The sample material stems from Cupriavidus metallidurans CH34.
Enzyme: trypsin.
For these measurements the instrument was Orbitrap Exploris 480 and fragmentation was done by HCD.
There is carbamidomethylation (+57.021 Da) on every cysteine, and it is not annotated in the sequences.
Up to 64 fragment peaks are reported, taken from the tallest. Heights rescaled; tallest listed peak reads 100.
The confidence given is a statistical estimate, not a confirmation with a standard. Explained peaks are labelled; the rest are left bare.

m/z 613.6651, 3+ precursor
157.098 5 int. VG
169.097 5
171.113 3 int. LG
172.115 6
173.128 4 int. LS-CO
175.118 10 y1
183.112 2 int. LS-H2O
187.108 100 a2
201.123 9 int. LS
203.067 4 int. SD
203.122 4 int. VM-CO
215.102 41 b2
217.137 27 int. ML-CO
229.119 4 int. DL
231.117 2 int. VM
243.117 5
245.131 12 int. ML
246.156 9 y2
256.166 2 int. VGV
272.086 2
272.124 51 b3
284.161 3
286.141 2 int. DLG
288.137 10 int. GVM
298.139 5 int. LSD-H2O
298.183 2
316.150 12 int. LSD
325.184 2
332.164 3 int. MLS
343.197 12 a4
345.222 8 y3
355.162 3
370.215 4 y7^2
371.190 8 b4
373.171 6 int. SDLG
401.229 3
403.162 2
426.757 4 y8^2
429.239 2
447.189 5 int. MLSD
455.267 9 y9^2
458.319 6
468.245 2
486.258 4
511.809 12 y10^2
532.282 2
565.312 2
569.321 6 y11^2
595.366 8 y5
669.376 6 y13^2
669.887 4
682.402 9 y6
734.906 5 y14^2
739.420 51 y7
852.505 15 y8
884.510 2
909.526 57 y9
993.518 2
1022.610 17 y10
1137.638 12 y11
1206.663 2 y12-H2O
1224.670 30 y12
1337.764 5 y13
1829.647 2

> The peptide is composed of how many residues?
The peptide is 18 residues long.

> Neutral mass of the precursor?
It is 1837.973 Da, since (m/z − 1.00728) × 3 gives that value.

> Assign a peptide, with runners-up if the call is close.
DVGVMLSDLGLGSHLVAR (confidence 99%)

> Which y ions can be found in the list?
y1, y2, y3, y5, y6, y7, y8, y9, y10, y11, y12, y13 and y14.